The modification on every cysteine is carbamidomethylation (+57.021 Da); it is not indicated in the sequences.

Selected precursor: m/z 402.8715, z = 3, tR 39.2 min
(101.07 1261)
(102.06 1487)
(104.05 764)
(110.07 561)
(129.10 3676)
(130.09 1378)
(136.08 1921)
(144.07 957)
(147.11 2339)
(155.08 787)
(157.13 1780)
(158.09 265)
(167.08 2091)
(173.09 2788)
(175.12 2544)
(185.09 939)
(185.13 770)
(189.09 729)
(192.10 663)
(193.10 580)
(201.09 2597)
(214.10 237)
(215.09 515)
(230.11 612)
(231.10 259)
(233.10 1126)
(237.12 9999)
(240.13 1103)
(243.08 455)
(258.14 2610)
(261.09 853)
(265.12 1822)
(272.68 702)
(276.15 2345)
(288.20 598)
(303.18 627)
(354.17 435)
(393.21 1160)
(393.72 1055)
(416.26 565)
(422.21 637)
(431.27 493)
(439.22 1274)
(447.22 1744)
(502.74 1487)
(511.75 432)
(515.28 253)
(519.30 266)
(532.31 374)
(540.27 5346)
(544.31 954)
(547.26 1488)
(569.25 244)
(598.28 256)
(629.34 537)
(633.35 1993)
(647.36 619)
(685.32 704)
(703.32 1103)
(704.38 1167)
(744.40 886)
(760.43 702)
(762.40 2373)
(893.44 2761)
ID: IAEMETQKEK
Posterior probability: 99%
Chemical formula: C50H87N13O19S | Calculated mass: 1205.5962 Da | Precursor mass error: -2.9 ppm | Share of listed intensity explained: 36% | Protein: Structural maintenance of chromosomes protein 4 (SMC4, Q9NTJ3) | Neutral mass: 1205.593 Da | Residues the ladder does not order: Q7-K8
Peak identities:
129.10,y(1)-H2O
893.44,y(7)
258.14,y(2)-H2O
762.40,y(6)
276.15,y(2)
147.11,y(1)
633.35,y(5)
157.13,a(2)
447.22,y(7)^2
547.26,y(9)^2
102.06,immonium E
502.74,y(8)-H2O^2
130.09,y(1)-NH3
101.07,immonium Q
185.13,b(2)
104.05,immonium M
511.75,y(8)^2
532.31,y(4)
515.28,y(4)-NH3

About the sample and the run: This sample is of Homo sapiens origin. The sample: material: cell line; strain: PEO4. Proteolytic enzyme: trypsin. Fragmentation was carried out by HCD.